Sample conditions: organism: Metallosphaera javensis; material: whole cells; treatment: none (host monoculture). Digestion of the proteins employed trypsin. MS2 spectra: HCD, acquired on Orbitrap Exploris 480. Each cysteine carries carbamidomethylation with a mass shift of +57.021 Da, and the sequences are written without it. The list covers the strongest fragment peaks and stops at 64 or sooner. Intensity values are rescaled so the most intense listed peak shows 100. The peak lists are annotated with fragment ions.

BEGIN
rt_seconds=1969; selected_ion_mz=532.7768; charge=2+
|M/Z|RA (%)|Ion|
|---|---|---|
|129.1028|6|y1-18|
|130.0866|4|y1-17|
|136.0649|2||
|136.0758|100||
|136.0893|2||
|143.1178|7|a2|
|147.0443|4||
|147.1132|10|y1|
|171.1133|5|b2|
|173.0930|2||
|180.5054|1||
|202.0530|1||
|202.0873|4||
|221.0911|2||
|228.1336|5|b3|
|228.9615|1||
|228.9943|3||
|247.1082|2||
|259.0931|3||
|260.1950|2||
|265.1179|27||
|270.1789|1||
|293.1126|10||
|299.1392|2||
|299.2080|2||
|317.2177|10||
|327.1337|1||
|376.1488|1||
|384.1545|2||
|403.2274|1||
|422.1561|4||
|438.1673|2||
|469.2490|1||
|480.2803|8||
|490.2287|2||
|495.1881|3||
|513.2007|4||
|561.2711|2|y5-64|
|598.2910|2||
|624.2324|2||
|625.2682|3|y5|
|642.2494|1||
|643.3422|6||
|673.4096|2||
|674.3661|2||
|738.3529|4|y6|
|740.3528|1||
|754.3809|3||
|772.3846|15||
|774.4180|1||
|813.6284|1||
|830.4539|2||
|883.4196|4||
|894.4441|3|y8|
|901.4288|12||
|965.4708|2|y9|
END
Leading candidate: VAGVLAM[Oxidation]EMK (toss-up) or VAGVLAMEM[Oxidation]K (toss-up)
Measured neutral mass: 1063.539 Da
Further peaks fit a co-eluting peptide: YEEYYGIK (2+, m/z 532.75): y2 260.1950, b2 293.1126, y3 317.2177, b3 422.1561, y4 480.2803, y5 643.3422, y6 772.3846, y7 901.4288